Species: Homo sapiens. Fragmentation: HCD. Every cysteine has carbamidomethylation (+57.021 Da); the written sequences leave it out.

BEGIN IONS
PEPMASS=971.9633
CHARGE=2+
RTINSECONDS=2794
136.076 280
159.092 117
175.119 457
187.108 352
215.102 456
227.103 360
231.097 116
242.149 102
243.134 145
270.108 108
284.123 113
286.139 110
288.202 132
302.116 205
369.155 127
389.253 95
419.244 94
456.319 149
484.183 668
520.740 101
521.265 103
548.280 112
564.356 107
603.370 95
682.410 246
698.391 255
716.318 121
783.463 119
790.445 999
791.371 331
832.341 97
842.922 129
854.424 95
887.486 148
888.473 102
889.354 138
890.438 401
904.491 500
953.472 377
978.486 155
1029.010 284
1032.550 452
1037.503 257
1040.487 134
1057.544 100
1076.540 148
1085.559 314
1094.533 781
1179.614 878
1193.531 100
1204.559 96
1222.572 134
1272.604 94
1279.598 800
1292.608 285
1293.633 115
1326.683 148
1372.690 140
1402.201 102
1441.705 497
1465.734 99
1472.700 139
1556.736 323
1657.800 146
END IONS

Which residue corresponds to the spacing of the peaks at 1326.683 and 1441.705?
The peaks are 115.022 apart, matching asparagine (N) with deamidation with residue mass 115.027.

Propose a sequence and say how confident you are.
DVATDN(+0.98)FFQNPELYIR
Estimated probability: 99%

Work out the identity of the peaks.
175.119: y1; 288.202: y2; 564.356: y4; 790.445: y6; 904.491: y7; 1032.550: y8; 1179.614: y9; 1326.683: y10; 1441.705: y11; 1556.736: y12; 1657.800: y13; 215.102: b2; 286.139: b3; 187.108: a2; 136.076: imm Y

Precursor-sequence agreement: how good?
With a calculated m/z of 971.9627, the error comes to +0.6 ppm.

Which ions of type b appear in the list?
b2 and b3.

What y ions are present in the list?
y1, y2, y4, y6, y7, y8, y9, y10, y11, y12 and y13.

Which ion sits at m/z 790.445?
Peak m/z 790.445 -> y6: the last 6 residues (PELYIR), charge 1+.